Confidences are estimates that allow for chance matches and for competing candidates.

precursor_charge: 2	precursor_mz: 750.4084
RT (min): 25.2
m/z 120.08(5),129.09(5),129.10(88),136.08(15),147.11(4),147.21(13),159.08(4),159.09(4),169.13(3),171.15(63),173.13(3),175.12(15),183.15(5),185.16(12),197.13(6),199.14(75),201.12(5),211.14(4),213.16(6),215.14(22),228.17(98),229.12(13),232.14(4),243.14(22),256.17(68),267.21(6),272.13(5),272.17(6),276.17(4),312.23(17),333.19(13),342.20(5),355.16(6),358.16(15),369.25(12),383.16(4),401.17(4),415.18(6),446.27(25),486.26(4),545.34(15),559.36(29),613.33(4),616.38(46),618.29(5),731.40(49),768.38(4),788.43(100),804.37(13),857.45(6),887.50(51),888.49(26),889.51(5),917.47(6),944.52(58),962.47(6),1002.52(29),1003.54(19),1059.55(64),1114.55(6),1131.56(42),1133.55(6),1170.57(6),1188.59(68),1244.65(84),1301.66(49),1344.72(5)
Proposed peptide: no peptide assigned

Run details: The peptides come from proteins digested with trypsin. Fragmentation was carried out by HCD, with Orbitrap Fusion Lumos as the instrument.